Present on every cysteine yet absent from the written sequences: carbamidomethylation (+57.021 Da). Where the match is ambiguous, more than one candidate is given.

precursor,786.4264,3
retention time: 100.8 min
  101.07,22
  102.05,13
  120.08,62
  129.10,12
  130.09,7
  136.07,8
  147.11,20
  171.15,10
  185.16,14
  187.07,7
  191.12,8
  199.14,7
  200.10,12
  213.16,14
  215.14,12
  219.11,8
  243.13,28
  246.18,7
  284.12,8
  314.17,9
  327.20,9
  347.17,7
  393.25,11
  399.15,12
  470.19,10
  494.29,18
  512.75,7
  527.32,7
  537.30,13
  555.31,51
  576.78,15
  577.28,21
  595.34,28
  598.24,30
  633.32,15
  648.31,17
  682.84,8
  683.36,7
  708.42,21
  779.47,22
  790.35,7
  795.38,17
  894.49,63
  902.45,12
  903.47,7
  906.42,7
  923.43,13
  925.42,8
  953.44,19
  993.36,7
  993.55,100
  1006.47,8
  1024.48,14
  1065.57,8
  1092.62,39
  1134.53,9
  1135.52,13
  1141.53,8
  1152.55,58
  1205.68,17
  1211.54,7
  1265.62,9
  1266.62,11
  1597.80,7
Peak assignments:
| m/z | ion |
|---|---|
| 147.11 | y1 +K |
| 246.18 | y2 +V |
| 393.25 | y3 +F |
| 494.29 | y4 +T |
| 595.34 | y5 +T |
| 708.42 | y6 +L |
| 779.47 | y7 +A |
| 894.49 | y8 +D |
| 993.55 | y9 +V |
| 1092.62 | y10 +V |
| 555.31 | b6 |
| 953.44 | b10 |
| 1024.48 | b11 +A |
| 1152.55 | b12 +Q |
| 1265.62 | b13 +L |
| 129.10 | y1-H2O |
| 130.09 | y1-NH3 |
| 537.30 | b6-H2O |
| 1006.47 | b11-H2O |
| 1134.53 | b12-H2O |
| 1135.52 | b12-NH3 |
| 527.32 | a6 |
| 171.15 | internal VV-CO |
| 185.16 | internal LV-CO |
| 187.07 | internal DA |
| 199.14 | internal VV |
| 200.10 | internal AQ |
| 213.16 | internal LV |
| 215.14 | internal LT |
| 284.12 | internal PDA |
| 314.17 | internal VVD |
| 399.15 | internal PDAD |
| 470.19 | internal PDADA |
| 598.24 | internal PDADAQ |
| 101.07 | immonium Q |
| 120.08 | immonium F |
Assignment: VTSGPLPDADAQLVVDALTTFVK
Estimated probability: 99%
Alternative assignments: none in contention
Modified residues: none
Chemical formula: C106H173N25O35
Backbone bonds with an ion: 14 of 22
Source protein: Uncharacterized protein (MARPO_0112s0050, A0A2R6WC40)
Taxon: Marchantia polymorpha
Order not fixed by the main ion series: V1-L6, P7-D10

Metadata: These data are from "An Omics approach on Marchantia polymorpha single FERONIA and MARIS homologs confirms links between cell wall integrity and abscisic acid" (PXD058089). Sample species: Marchantia polymorpha. Experimental condition: run type: fraction series; material: thallus with rhizoids; pooled conditions: Tak-1, Tak-2, Mpfer-1, Mpmri-1; extract: strong cation exchange fractionation; fraction: SCX fraction 8. The proteins had been digested by trypsin. These are HCD spectra acquired on Q Exactive Plus.